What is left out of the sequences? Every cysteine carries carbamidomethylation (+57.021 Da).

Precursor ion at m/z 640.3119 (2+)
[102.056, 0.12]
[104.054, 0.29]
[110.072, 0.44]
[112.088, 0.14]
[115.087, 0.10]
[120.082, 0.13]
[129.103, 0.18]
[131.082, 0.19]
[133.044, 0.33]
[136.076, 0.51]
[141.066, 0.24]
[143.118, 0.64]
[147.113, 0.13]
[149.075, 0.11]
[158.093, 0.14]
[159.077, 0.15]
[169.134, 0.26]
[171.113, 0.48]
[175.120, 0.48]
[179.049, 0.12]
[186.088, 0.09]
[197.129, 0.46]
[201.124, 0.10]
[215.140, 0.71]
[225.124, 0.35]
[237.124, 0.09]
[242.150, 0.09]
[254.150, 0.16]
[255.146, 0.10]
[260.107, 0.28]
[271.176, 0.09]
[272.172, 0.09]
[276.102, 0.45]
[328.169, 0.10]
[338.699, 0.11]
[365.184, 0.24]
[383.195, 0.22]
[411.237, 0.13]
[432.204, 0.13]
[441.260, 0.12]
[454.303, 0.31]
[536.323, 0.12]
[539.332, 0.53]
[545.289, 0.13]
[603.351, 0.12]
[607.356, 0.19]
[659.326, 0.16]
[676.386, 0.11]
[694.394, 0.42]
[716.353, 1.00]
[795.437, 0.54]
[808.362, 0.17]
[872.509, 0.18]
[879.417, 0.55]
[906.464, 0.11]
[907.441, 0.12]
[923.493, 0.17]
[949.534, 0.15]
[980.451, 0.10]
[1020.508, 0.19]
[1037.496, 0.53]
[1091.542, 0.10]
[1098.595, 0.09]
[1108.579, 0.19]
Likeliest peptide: MQLVMQGTTDR [0.90]
Formula: C51H90N16O18S2
Cleavages seen: 4 of 10
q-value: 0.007
Organism: Neurospora crassa
Order taken from the database: M1-Q2, M5-D10
Peak identities: 175.120 = y1, 104.054 = M immonium, 260.107 = b2, 1020.508 = y9, 808.362 = y7, 112.088 = R-17 immonium, 158.093 = y1-17, 907.441 = y8

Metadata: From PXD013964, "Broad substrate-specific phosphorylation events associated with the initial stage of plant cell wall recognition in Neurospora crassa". Source organism: Neurospora crassa. Sample conditions: strain: FGSC 2489; genotype: wild type; medium: Vogel's salts, pre-grown on 2% sucrose; treatment: cellobiose; dose: 0.5%; time: 2 minute. Proteins were proteolysed with trypsin. Instrument | Q Exactive.